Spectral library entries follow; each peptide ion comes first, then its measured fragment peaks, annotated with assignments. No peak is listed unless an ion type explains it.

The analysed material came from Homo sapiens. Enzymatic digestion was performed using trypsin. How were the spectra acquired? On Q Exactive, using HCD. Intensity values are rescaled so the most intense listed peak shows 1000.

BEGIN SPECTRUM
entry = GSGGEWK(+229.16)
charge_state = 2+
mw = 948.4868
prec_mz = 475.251
mass 145.061; height 17; ann b2
mass 159.092; height 68; ann imm(W)
mass 184.072; height 18; ann b3-H2O
mass 202.082; height 36; ann b3
mass 226.082; height 93; ann int GGE-H2O
mass 230.170; height 241; ann tag ion
mass 241.093; height 17; ann b4-H2O
mass 244.093; height 64; ann int GGE
mass 259.104; height 32; ann b4
mass 359.247; height 13; ann y1-NH3
mass 376.276; height 1000; ann y1
mass 388.146; height 14; ann b5
mass 545.329; height 17; ann y2-NH3
mass 562.355; height 553; ann y2
mass 673.387; height 38; ann y3-H2O
mass 691.399; height 76; ann y3
mass 788.409; height 19; ann y5-NH3
END SPECTRUM
Reliability: probable

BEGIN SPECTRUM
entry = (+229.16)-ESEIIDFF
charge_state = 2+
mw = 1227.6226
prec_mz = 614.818
mass 120.081; height 963; ann imm(F)
mass 166.086; height 124; ann y1
mass 229.118; height 64; ann int ID
mass 230.170; height 72; ann tag ion
mass 235.108; height 262; ann int DF-CO
mass 263.102; height 12; ann int DF
mass 313.155; height 68; ann y2
mass 331.218; height 82; ann a1
mass 359.213; height 130; ann b1
mass 418.251; height 15; ann a2
mass 428.234; height 25; ann b2-H2O
mass 446.245; height 105; ann b2
mass 547.292; height 180; ann a3
mass 557.276; height 31; ann b3-H2O
mass 575.287; height 1000; ann b3
mass 660.376; height 119; ann a4
mass 670.362; height 26; ann b4-H2O
mass 688.371; height 608; ann b4
mass 773.460; height 32; ann a5
mass 801.456; height 90; ann b5
mass 898.465; height 14; ann b6-H2O
mass 916.483; height 581; ann b6
END SPECTRUM
Reliability: secure